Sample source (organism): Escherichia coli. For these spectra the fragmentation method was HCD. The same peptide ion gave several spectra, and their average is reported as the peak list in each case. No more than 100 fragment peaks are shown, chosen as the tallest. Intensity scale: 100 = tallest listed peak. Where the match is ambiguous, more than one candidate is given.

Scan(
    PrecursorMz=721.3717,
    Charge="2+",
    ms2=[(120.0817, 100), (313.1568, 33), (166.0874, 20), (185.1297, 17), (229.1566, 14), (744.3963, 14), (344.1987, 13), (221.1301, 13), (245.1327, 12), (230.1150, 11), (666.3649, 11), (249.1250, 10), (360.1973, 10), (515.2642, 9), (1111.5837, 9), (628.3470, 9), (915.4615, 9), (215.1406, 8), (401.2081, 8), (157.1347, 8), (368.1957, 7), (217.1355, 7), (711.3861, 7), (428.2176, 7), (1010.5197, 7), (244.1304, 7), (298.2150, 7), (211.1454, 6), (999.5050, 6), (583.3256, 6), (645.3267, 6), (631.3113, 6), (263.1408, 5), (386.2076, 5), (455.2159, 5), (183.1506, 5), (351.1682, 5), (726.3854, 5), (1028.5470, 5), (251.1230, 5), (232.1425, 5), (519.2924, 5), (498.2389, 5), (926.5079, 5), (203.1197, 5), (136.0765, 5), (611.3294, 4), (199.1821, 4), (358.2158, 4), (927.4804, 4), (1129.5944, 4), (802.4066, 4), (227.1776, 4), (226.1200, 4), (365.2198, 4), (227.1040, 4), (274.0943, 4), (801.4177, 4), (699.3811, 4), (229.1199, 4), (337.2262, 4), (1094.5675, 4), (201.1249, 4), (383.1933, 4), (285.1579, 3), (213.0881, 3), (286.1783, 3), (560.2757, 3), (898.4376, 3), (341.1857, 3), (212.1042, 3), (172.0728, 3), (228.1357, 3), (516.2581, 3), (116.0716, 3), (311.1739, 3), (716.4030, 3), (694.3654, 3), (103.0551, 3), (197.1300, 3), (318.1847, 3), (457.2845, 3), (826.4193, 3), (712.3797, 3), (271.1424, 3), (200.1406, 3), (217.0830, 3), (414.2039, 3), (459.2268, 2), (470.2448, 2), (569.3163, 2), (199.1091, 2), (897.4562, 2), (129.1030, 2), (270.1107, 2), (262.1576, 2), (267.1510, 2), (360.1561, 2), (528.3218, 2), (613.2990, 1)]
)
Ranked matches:
1. IATDPFVGNLTFF, 0.99
PTMs: none | Elemental formula: C70H100N14O19 | Calculated mass: 1440.7289 Da | Organism: Escherichia coli | Residues the ladder does not order: I1-A2, P5-F6
Peak labels: imm. F = 120.08, y_2 = 313.16, y_1 = 166.09, b_2 = 185.13, b_7 = 744.40, int. PFV = 344.20, int. TF-CO = 221.13, int. PF = 245.13, int. TF = 249.13, int. PFVGN = 515.26, b_11-H2O = 1111.58, int. PFVGNL = 628.35, b_9 = 915.46, int. LT = 215.14, b_4 = 401.21, a_2 = 157.13, int. PF-CO = 217.14, b_6 = 645.33, int. GNLT = 386.21, b_7-H2O = 726.39, b_10 = 1028.55, b_11 = 1129.59, b_8 = 801.42, b_4-H2O = 383.19, int. GNL = 285.16, int. DP = 213.09, b_3 = 286.18, b_9-NH3 = 898.44, int. GN = 172.07, int. NL = 228.14, a_7 = 716.40, int. LT-H2O = 197.13, int. VGN = 271.14, int. NL-CO = 200.14, int. TD = 217.08, y_3 = 414.20, int. DPFV = 459.23, b_9-H2O = 897.46, int. DPF = 360.16